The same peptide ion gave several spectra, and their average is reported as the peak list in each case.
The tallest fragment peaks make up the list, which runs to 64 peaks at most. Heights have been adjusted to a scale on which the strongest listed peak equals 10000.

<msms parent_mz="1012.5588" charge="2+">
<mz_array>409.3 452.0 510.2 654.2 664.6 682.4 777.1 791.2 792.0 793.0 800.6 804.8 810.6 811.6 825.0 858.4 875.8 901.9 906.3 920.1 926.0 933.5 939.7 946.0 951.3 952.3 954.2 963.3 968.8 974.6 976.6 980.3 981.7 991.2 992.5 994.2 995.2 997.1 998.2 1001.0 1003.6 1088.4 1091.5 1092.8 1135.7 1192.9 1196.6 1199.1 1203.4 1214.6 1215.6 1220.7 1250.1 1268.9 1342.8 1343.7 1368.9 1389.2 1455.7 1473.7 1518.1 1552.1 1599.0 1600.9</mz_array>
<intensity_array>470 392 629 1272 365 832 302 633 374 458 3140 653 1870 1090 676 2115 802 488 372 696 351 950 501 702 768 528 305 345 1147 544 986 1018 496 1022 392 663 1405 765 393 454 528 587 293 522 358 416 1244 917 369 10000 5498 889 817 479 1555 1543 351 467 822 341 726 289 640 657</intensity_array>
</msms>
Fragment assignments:
| m/z | ion |
|---|---|
| 409.3 | y3 |
| 510.2 | y4 |
| 682.4 | b7 |
| 800.6 | y14²⁺ |
| 810.6 | b8 |
| 811.6 | b8+i |
| 858.4 | y15²⁺ |
| 933.5 | y7 |
| 1003.6 | parent-H2O²⁺ |
| 1196.6 | y10-H2O |
| 1214.6 | y10 |
| 1215.6 | y10+i |
| 1220.7 | b12 |
| 1342.8 | y11 |
| 1343.7 | y11+i |
| 1455.7 | y12 |
| 1599.0 | b15-NH3 |
Top candidate: VPIDGSLKPAIEFFTYVK
Probability correct: 0.99
Lower-ranked matches: nothing close
Molecular formula: C98H150N20O26 | Theoretical neutral mass: 2023.1030 Da | Bond coverage: 9 of 17 | Taxon: Schizosaccharomyces pombe

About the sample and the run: Sample source (organism): Schizosaccharomyces pombe. Fragmented by CID. Fragment masses are of low resolution, good to about 0.5 m/z.